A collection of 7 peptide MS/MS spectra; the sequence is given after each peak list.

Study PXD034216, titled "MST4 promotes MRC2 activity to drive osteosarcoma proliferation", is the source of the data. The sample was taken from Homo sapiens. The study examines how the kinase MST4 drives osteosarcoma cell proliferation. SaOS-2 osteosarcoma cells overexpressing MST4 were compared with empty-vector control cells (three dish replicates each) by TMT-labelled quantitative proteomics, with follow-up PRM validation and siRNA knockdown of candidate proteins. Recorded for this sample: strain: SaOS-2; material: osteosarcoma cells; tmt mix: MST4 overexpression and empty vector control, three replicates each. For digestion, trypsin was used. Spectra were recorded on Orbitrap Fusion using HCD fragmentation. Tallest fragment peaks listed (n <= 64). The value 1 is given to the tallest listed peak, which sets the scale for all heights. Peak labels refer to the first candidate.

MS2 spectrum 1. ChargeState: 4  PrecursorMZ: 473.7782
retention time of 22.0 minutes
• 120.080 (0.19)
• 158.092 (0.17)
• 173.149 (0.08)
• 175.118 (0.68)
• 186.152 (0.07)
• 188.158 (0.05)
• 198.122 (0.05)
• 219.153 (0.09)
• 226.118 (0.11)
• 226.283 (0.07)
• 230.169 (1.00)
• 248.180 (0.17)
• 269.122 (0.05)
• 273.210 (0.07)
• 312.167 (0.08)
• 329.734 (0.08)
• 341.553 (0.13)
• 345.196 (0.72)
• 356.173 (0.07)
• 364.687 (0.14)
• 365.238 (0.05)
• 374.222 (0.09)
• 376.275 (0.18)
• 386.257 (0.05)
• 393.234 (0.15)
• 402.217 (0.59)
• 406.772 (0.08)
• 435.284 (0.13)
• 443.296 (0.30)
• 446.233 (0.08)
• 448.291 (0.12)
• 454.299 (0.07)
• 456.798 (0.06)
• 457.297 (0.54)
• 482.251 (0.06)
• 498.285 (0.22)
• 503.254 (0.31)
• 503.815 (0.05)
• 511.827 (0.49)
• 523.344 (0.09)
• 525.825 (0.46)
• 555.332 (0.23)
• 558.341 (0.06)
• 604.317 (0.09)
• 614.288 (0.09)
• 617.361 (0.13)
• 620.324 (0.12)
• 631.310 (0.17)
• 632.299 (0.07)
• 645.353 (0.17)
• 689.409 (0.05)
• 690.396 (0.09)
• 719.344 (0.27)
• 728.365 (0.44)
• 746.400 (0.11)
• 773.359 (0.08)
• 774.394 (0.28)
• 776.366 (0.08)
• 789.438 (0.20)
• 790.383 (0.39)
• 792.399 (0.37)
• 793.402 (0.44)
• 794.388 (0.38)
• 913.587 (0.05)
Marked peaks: y1 = 175.118 | y4 = 446.233 | y5 = 503.254 | y6 = 631.310 | y7 = 728.365 | y7²⁺ = 364.687 | b2²⁺ = 329.734 | b4²⁺ = 406.772 | b5 = 913.587 | b5²⁺ = 457.297 | b6²⁺ = 525.825 | y1-NH3 = 158.092 | y6-NH3 = 614.288 | y7-NH3²⁺ = 356.173 | b5-H2O²⁺ = 448.291 | a1 = 273.210 | intact tag = 230.169
What it could be:
* (+229.16)-AK(+229.16)PGTHLPQGPSSR selected as M+1	confident

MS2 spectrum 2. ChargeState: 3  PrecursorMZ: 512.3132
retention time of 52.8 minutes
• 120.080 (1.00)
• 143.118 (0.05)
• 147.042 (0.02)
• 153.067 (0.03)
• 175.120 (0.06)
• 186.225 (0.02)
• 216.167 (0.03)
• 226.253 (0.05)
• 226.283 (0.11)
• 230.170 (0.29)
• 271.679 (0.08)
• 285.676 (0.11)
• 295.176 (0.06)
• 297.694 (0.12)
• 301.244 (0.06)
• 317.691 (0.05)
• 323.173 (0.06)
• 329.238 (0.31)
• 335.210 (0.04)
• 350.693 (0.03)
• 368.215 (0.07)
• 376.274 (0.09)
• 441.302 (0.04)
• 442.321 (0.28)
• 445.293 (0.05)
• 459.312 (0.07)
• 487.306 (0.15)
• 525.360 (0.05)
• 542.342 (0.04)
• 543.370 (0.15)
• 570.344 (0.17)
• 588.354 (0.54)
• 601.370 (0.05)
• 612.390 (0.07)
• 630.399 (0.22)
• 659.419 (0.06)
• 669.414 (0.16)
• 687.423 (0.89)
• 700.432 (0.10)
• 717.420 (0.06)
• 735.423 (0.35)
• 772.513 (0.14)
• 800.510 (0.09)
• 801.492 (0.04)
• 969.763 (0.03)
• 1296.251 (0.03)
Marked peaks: y1 = 376.274 | y2 = 459.312 | y3 = 588.354 | y4 = 735.423 | y4²⁺ = 368.215 | b1 = 329.238 | b2 = 442.321 | b3 = 543.370 | b4 = 630.399 | b5 = 687.423 | b6 = 800.510 | y2-H2O = 441.302 | y3-H2O = 570.344 | y3-H2O²⁺ = 285.676 | b3-H2O = 525.360 | b4-H2O = 612.390 | b5-H2O = 669.414 | a1 = 301.244 | a6 = 772.513 | immonium F = 120.080 | intact tag = 230.170
What it could be:
* (+229.16)-VLTSGIFET(-18.01)K(+229.16)	probable

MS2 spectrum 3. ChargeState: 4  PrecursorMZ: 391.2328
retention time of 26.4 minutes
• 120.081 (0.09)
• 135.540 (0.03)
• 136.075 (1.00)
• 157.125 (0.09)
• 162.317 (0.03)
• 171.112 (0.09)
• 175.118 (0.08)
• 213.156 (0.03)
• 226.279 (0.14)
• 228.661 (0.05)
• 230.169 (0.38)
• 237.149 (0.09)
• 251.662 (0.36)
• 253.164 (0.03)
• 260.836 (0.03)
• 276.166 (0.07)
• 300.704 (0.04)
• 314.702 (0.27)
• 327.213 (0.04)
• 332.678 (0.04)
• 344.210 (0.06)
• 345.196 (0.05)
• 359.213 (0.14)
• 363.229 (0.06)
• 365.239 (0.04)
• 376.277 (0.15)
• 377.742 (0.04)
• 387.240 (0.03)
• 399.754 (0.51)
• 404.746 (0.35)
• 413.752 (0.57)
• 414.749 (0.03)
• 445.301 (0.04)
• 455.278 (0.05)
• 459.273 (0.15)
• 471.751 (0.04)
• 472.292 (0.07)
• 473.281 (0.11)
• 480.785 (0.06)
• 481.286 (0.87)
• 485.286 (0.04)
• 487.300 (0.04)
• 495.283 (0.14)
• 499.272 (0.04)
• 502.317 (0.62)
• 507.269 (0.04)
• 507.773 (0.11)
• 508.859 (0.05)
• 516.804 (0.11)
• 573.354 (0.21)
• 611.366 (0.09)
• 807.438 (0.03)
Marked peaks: y1 = 376.277 | y2 = 445.301 | y3 = 502.317 | y3²⁺ = 251.662 | y4 = 573.354 | b1 = 359.213 | b2 = 472.292 | b3²⁺ = 314.702 | b4²⁺ = 363.229 | b5²⁺ = 413.752 | b6²⁺ = 495.283 | y3-NH3 = 485.286 | b3-NH3 = 611.366 | b5-H2O²⁺ = 404.746 | immonium Y = 136.075 | intact tag = 230.169
What it could be:
* (+229.16)-EIRPTYAGS(-18.01)K(+229.16)	probable

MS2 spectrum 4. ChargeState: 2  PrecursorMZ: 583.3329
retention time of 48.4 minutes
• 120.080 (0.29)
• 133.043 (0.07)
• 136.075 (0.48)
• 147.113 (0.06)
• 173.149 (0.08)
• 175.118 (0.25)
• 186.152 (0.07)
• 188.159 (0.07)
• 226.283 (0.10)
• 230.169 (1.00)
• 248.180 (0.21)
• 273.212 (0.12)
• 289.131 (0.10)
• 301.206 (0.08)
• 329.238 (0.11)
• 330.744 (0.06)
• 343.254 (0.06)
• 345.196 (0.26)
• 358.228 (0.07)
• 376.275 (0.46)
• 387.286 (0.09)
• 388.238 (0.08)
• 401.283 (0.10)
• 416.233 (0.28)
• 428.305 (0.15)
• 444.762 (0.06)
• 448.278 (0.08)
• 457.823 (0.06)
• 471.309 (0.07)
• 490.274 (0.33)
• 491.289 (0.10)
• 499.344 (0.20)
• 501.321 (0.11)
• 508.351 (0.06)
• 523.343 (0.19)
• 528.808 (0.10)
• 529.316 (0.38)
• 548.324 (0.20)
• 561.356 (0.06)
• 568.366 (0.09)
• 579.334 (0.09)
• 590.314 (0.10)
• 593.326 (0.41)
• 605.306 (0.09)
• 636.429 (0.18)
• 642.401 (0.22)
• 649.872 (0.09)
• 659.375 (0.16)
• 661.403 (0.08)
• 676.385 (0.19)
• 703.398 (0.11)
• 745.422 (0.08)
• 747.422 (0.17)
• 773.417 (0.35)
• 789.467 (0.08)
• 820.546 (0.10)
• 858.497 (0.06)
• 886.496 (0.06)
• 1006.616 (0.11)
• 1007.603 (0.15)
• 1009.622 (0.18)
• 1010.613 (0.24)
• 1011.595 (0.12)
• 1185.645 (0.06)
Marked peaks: y1 = 175.118 | y4 = 490.274 | y5 = 605.306 | b1 = 301.206 | b2 = 448.278 | b3 = 561.356 | b4 = 676.385 | b5 = 747.422 | y2-NH3 = 289.131 | a1 = 273.212 | immonium F = 120.080 | intact tag = 230.169
What it could be:
* (+229.16)-AFLN(+0.98)AIMR	confident

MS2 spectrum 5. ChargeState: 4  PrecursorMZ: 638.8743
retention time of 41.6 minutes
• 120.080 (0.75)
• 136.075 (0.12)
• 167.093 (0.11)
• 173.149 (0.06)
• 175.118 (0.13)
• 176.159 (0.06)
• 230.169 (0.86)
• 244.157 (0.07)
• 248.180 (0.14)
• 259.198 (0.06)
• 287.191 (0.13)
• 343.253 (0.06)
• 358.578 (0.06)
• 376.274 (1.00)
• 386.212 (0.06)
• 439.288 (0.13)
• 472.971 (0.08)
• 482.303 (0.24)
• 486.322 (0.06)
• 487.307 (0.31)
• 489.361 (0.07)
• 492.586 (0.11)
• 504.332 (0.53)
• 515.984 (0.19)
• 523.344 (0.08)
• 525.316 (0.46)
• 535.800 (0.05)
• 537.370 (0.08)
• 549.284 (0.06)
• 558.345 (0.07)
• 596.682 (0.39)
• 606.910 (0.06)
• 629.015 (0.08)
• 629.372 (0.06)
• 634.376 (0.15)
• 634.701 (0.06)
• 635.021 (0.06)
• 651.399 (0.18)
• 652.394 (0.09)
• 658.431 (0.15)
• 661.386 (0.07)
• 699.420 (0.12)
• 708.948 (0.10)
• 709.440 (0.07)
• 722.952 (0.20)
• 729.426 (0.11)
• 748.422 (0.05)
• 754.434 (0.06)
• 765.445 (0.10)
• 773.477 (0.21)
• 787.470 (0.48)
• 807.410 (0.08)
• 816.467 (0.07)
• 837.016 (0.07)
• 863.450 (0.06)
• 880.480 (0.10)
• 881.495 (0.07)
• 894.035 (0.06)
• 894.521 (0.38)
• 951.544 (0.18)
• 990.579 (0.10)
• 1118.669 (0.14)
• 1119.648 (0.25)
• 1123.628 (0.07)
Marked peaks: y1 = 376.274 | y2 = 504.332 | y3 = 651.399 | y4 = 765.445 | y5 = 880.480 | b3²⁺ = 537.370 | b3³⁺ = 358.578 | b5²⁺ = 658.431 | b5³⁺ = 439.288 | b6²⁺ = 722.952 | b6³⁺ = 482.303 | b7²⁺ = 787.470 | b7³⁺ = 525.316 | b8²⁺ = 837.016 | b8³⁺ = 558.345 | b9²⁺ = 894.521 | b9³⁺ = 596.682 | b10²⁺ = 951.544 | b10³⁺ = 634.701 | y2-H2O = 486.322 | y2-NH3 = 487.307 | y2-NH3²⁺ = 244.157 | y4-NH3 = 748.422 | y5-NH3 = 863.450 | precursor-H2O⁴⁺ = 634.376 | immonium F = 120.080 | intact tag = 230.169
What it could be:
* (+229.16)-K(+229.16)K(+229.16)ELEEEVN(+0.98)NFQK(+229.16)	confident

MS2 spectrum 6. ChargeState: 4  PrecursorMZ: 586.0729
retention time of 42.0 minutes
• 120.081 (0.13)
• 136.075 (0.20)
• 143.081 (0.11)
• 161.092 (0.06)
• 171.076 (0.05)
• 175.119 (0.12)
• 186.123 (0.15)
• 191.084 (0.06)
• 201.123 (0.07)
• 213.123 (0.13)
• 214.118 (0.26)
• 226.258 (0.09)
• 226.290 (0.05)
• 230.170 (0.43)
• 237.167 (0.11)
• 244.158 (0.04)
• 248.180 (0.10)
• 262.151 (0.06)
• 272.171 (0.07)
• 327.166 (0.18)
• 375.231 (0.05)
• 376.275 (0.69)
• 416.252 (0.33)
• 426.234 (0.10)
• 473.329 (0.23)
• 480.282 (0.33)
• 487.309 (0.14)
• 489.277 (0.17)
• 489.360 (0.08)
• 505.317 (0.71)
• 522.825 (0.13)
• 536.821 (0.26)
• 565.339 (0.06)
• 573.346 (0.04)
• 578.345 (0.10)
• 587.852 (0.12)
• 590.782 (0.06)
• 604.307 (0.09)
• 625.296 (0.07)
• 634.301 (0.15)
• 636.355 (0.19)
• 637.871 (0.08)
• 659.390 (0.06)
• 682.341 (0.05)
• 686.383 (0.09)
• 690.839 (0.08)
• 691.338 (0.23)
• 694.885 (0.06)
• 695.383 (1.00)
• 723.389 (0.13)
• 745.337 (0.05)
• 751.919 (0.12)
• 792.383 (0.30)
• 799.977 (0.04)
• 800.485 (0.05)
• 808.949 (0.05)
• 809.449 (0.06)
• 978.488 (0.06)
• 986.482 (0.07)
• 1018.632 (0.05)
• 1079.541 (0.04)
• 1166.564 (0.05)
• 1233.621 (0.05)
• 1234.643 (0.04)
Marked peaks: y1 = 376.275 | y2 = 505.317 | y3 = 636.355 | y4 = 723.389 | b3²⁺ = 416.252 | b4²⁺ = 480.282 | b5²⁺ = 536.821 | b7²⁺ = 637.871 | b8²⁺ = 695.383 | b9²⁺ = 751.919 | b10²⁺ = 808.949 | y2-H2O = 487.309 | y2-H2O²⁺ = 244.158 | b6-H2O²⁺ = 578.345 | b8-H2O²⁺ = 686.383 | intact tag = 230.170 | b10²⁺ isotope = 809.449
What it could be:
* (+229.16)-EK(+229.16)DQLTTDLNSMEK(+229.16) selected as M+2	probable

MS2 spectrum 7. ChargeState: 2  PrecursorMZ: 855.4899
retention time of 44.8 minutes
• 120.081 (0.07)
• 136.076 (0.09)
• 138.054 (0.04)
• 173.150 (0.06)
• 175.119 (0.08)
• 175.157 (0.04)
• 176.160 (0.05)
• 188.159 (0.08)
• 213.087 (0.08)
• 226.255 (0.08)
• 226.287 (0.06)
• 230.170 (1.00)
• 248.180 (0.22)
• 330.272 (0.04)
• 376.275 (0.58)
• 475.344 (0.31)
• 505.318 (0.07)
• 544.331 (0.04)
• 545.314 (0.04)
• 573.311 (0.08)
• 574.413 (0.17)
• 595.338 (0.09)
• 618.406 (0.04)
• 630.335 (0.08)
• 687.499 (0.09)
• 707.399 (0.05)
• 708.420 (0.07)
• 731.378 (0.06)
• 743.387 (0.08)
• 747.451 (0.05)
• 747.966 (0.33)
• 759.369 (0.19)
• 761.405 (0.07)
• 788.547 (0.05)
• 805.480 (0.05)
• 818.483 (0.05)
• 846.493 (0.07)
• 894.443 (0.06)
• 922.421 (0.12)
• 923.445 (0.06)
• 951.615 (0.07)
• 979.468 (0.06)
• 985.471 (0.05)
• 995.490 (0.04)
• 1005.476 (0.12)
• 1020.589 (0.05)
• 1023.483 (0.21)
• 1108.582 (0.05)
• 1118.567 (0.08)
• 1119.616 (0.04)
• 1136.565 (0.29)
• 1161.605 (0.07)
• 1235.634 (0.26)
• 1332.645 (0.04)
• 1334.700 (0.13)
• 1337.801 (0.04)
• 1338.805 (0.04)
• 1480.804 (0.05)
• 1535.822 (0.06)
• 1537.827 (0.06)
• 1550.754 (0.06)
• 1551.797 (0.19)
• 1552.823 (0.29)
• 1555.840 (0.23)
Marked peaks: y1 = 376.275 | y2 = 475.344 | y3 = 574.413 | y4 = 687.499 | y5 = 788.547 | y6 = 951.615 | b2 = 573.311 | b3 = 630.335 | b4 = 759.369 | b5 = 922.421 | b6 = 1023.483 | b7 = 1136.565 | b8 = 1235.634 | b9 = 1334.700 | b6-H2O = 1005.476 | b7-H2O = 1118.567 | a2 = 545.314 | a4 = 731.378 | a5 = 894.443 | a6 = 995.490 | precursor-H2O²⁺ = 846.493 | immonium Y = 136.076 | intact tag = 230.170
What it could be:
* (+229.16)-DK(+100.02)GEYTLVVK(+229.16)	probable